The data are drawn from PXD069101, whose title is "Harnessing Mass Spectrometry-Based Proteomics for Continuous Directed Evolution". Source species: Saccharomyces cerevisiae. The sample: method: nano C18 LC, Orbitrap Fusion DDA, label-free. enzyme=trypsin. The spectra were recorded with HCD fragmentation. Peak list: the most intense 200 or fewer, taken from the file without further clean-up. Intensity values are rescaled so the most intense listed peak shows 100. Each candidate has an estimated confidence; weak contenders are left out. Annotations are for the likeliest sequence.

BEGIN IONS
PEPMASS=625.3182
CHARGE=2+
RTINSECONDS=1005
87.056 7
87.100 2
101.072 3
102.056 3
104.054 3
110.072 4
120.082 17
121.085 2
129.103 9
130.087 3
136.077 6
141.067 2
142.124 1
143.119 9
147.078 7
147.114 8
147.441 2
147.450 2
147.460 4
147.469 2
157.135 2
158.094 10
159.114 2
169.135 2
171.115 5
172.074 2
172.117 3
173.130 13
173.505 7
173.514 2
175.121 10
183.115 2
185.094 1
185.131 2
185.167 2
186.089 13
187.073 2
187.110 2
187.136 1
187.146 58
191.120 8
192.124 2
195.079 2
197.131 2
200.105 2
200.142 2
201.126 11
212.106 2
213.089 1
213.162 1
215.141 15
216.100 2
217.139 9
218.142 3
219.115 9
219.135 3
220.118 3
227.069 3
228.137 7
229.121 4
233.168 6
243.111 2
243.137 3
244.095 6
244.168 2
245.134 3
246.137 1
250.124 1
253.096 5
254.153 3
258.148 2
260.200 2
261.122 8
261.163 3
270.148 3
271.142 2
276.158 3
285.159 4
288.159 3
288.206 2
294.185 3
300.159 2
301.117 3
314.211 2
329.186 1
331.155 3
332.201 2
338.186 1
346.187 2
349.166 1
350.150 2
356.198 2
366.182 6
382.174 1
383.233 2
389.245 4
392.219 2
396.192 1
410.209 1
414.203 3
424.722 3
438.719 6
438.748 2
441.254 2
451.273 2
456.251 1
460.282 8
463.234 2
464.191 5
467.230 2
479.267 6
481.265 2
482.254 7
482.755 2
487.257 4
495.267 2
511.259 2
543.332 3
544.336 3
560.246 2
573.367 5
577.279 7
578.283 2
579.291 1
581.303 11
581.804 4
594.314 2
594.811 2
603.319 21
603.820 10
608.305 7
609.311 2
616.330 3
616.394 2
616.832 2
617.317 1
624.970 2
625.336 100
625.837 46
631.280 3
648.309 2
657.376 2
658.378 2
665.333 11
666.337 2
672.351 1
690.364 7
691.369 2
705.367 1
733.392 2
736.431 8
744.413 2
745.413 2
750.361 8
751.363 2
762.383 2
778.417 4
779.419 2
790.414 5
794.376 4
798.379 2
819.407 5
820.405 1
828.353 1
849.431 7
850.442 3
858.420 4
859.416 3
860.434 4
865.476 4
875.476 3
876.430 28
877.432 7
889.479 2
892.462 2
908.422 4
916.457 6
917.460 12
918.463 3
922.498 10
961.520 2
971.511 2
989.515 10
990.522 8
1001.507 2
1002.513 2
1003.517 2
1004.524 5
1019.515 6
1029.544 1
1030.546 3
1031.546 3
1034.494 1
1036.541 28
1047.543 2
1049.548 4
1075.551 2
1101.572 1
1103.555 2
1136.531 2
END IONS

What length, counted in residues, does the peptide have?
Residues: 12.

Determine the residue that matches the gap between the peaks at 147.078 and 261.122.
The residue mass of asparagine (N) is 114.043, which matches the gap of 114.044.

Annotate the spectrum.
87.056: a1
102.056: imm E
110.072: imm H
147.078: y2
195.079: b2-NH3
212.106: b2
243.111: y3-H2O
244.095: y3-NH3
261.122: y3
331.155: b3-H2O
349.166: b3
356.198: y4-H2O
410.209: b7 2+
414.203: y5-NH3
438.719: b8 2+
464.191: b4
511.259: y10-NH3 2+
577.279: b5
578.283: b5 13C
672.351: b6-H2O
690.364: b6
691.369: b6 13C
819.407: b7
820.405: b7 13C
858.420: b8-H2O
859.416: b8-H2O 13C
876.430: b8
877.432: b8 13C
961.520: a9
971.511: b9-H2O
989.515: b9
990.522: b9 13C
1103.555: b10

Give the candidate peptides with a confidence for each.
NPHDIIEGINAG - 0.99

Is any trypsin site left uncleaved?
No.

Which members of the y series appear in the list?
y2 and y3.

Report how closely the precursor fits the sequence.
Taking 625.3122 as the calculated m/z, the error equals +9.6 ppm.